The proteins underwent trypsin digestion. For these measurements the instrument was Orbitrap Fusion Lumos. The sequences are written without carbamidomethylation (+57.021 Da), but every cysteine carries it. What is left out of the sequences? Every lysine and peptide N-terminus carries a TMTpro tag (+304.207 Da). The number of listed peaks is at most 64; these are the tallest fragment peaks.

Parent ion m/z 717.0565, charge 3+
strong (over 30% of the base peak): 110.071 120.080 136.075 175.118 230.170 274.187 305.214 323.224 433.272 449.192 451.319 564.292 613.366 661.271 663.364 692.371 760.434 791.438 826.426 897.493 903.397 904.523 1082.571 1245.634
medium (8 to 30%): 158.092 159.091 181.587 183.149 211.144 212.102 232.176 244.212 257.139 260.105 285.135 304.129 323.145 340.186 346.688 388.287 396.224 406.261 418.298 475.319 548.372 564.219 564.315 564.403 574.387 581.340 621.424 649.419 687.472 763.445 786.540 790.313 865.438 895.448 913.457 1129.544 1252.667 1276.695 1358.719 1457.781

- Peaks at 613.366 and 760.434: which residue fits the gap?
  Spacing 147.068 -> phenylalanine (F), residue mass 147.068.

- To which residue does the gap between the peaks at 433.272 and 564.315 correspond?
  Subtraction gives 131.043, which matches the residue mass of methionine (M) (131.040).

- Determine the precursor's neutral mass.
  2148.148 Da, i.e. (m/z − 1.00728) × 3.

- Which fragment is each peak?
  110.071  imm. H
120.080  imm. F
136.075  imm. Y
158.092  y1-NH3
175.118  y1
183.149  PI-CO internal
211.144  PI internal
257.139  HF-CO internal
260.105  MQ internal
274.187  y2
285.135  HF internal
305.214  whole tag
323.145  GQH internal
340.186  PIE internal
433.272  b1
564.315  b2
613.366  y5
692.371  b3
760.434  y6
763.445  a4
791.438  b4
897.493  y7
904.523  b5
1082.571  y9
1245.634  y10
1252.667  b8
1358.719  y11
1457.781  y12

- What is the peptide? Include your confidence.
  - QMQVLYGQHFPIEVR	almost certain, 99%
Probably mixed in: SGDVYSFSVLEPDGCGR [z=3] - y4 449.192, y5 564.219, b3 564.292, y6 661.271, b4 663.364, y7 790.313, b5 826.426, y8 903.397, b6 913.457